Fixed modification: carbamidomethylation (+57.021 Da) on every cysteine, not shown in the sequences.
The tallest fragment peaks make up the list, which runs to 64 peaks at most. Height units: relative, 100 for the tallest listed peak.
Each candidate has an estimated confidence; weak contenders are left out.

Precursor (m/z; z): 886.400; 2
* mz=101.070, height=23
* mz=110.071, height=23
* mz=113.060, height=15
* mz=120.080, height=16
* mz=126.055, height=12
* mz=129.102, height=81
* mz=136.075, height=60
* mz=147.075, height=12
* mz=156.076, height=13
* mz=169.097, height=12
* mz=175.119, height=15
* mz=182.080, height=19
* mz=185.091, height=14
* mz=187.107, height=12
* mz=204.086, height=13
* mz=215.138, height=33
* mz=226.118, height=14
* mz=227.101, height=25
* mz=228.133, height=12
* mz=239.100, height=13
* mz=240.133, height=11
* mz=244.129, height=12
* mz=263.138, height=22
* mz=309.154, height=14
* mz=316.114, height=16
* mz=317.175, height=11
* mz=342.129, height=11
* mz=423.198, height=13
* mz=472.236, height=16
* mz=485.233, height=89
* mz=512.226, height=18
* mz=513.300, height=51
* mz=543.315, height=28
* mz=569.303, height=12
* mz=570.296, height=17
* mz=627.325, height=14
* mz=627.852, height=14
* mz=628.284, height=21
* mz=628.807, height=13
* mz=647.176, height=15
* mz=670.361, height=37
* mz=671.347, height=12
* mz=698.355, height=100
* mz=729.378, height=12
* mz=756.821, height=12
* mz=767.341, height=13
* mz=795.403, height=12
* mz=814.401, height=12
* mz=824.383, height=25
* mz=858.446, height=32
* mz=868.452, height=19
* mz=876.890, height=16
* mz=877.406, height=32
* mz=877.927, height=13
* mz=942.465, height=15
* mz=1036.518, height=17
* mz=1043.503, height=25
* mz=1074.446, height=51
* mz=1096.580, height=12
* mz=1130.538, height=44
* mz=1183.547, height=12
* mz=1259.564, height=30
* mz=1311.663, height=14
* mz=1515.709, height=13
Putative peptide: RAGLGDGAPPGSYGNYGY
ID confidence: 90%
Alternative assignments: none in contention
Protein: BET1 homolog (Bet1, O35623)
Taxon: Mus musculus
Precursor neutral mass: 1770.785 Da
Order not fixed by the main ion series: R1-D6, P10-S12, Y13-G14, N15-Y16
Peak identities: immonium Y 136.075, y1 182.080, int GAP 226.118, int GLG 228.133, y2 239.100, b6 570.296, b7 627.325, b14(2+) 628.807, a8 670.361, b8 698.355, b16(2+) 767.341, b9 795.403, prec-H2O(2+) 877.406, b12 1036.518, y10 1074.446, b16-H2O 1515.709

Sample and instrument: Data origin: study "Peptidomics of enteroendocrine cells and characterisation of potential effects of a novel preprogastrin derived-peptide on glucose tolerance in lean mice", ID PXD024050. In terms of species, the sample is from Mus musculus. The analysis was done without digesting the sample with a protease. Instrument used: Q Exactive.